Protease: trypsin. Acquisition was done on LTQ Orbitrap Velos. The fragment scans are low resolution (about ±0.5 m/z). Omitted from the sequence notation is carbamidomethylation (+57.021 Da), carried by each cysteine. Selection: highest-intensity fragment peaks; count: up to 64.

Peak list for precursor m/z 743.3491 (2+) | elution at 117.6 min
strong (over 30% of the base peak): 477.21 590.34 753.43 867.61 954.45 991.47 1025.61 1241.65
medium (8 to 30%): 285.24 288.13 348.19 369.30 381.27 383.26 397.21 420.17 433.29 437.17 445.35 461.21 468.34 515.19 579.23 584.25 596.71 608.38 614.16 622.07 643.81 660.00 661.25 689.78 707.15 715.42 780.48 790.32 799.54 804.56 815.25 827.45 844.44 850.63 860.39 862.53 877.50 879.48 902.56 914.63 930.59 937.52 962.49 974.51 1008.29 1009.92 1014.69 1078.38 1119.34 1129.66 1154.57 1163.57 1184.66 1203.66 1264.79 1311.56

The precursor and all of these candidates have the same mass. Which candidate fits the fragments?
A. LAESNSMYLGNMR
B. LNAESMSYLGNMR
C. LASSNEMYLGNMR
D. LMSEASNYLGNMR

Pick D, LMSEASNYLGNMR. b and y ions matched in the spectrum: 7 for A, 7 for B, 6 for C and 12 for D.

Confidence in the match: 99%
Fragment ions:
y2-H2O+ 288.13
y3+ 420.17
a4+ 433.29
b4+ 461.21
y4+ 477.21
y5+ 590.34
b7-H2O+ 715.42
y6+ 753.43
y7+ 867.61
b8-NH3+ 879.48
y8+ 954.45
b9-H2O+ 991.47
y9+ 1025.61
y10+ 1154.57
b11-NH3+ 1163.57
y11+ 1241.65
b12+ 1311.56